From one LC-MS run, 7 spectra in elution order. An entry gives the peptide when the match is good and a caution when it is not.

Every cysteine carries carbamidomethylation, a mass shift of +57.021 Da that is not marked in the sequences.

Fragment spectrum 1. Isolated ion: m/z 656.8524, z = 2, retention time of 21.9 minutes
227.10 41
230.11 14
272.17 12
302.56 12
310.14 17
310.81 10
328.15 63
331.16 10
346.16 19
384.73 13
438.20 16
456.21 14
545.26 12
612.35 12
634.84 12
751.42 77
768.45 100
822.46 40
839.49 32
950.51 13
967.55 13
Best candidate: [Acetyl]-TTTQAPAATRPR (probable)
Calculated mass: 1311.6895 Da
Cleavages seen: 4 of 11
Assignments:
227.10 41 b2-H2O
230.11 14 TQ internal
272.17 12 y2
302.56 12 n/a
310.14 17 n/a
310.81 10 n/a
328.15 63 b3-H2O
331.16 10 TTQ internal
346.16 19 b3
384.73 13 y7 2+
438.20 16 n/a
456.21 14 b4-H2O
545.26 12 b5
612.35 12 n/a
634.84 12 n/a
751.42 77 y7-NH3
768.45 100 y7
822.46 40 y8-NH3
839.49 32 y8
950.51 13 y9-NH3
967.55 13 y9

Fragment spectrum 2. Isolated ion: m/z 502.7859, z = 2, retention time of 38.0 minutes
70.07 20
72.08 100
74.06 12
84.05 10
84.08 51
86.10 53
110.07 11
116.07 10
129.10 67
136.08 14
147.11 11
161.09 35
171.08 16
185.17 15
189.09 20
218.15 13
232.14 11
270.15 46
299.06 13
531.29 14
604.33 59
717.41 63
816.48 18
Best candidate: TSVLAESVAK (confident)
Calculated mass: 1003.5550 Da
Cleavages seen: 5 of 9
Assignments:
70.07 20 n/a
72.08 100 Imm-V
74.06 12 a1
84.05 10 Imm-E-H2O
84.08 51 Imm-K-NH3
86.10 53 Imm-L/I
110.07 11 n/a
116.07 10 n/a
129.10 67 y1-H2O
136.08 14 n/a
147.11 11 y1
161.09 35 a2
171.08 16 b2-H2O
185.17 15 n/a
189.09 20 b2
218.15 13 y2
232.14 11 n/a
270.15 46 b3-H2O
299.06 13 n/a
531.29 14 n/a
604.33 59 y6
717.41 63 y7
816.48 18 y8

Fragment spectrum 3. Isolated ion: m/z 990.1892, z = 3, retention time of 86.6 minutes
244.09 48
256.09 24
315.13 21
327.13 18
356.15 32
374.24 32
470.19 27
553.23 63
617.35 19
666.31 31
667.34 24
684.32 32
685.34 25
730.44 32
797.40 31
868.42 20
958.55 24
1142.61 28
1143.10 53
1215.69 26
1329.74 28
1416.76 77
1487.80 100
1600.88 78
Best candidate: LAQDTGVPEENTIIASNGTVIDLKDGVAK (probable)
Calculated mass: 2967.5401 Da
Cleavages seen: 10 of 28
Assignments:
244.09 48 QD internal
256.09 24 n/a
315.13 21 AQD internal
327.13 18 n/a
356.15 32 n/a
374.24 32 y4
470.19 27 n/a
553.23 63 n/a
617.35 19 y6
666.31 31 n/a
667.34 24 b7-H2O
684.32 32 PEENTI internal
685.34 25 b7
730.44 32 y7
797.40 31 n/a
868.42 20 n/a
958.55 24 y9
1142.61 28 y22 2+
1143.10 53 y22 2+ M+1
1215.69 26 y12
1329.74 28 y13
1416.76 77 y14
1487.80 100 y15
1600.88 78 y16

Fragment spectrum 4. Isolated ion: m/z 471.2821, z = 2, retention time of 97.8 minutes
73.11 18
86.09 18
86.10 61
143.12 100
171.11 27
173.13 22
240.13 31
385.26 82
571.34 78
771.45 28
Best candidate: GLSLWPLR (probable)
Calculated mass: 940.5494 Da
Cleavages seen: 3 of 7
Assignments:
73.11 18 n/a
86.09 18 n/a
86.10 61 Imm-L/I
143.12 100 a2
171.11 27 b2
173.13 22 n/a
240.13 31 b3-H2O
385.26 82 y3
571.34 78 y4
771.45 28 y6

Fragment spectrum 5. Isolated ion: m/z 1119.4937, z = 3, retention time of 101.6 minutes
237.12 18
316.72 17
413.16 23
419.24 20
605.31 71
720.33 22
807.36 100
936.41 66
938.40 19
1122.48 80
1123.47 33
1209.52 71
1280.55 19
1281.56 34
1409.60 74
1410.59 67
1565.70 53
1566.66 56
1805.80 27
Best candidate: TYTPNSYGAAGGPEADPAAGVEASWESDGELMR (probable)
Calculated mass: 3355.4575 Da
Cleavages seen: 10 of 32
Assignments:
237.12 18 a2
316.72 17 n/a
413.16 23 n/a
419.24 20 y3
605.31 71 y5
720.33 22 y6
807.36 100 y7
936.41 66 y8
938.40 19 b9-NH3
1122.48 80 y9
1123.47 33 b12-NH3
1209.52 71 y10
1280.55 19 y11
1281.56 34 n/a
1409.60 74 y12
1410.59 67 n/a
1565.70 53 y14
1566.66 56 n/a
1805.80 27 n/a

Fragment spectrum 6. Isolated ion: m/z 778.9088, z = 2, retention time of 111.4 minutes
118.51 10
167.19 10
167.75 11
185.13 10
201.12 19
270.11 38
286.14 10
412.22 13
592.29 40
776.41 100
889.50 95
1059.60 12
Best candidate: DLGPDGLIAICLSGR (probable)
Calculated mass: 1555.8028 Da
Cleavages seen: 5 of 14
Assignments:
118.51 10 n/a
167.19 10 n/a
167.75 11 n/a
185.13 10 IA internal
201.12 19 a2
270.11 38 GPD internal
286.14 10 b3
412.22 13 n/a
592.29 40 y5
776.41 100 y7
889.50 95 y8
1059.60 12 y10

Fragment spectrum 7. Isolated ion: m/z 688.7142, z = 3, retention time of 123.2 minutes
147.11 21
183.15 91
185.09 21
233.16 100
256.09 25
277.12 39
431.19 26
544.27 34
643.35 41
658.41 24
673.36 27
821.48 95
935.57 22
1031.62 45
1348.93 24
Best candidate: IFEATVVGTDPIYDLAVIK (possible)
Assignments:
147.11 21 y1
183.15 91 n/a
185.09 21 n/a
233.16 100 a2
256.09 25 n/a
277.12 39 FE internal
431.19 26 n/a
544.27 34 b5-H2O
643.35 41 b6-H2O
658.41 24 y6
673.36 27 PIYDLA internal
821.48 95 y7
935.57 22 n/a
1031.62 45 y9
1348.93 24 n/a

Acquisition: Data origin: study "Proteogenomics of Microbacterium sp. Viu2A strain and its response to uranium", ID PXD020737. The specimen is from Microbacterium sp. The enzyme used for digestion was trypsin. Acquisition was done on Q Exactive HF.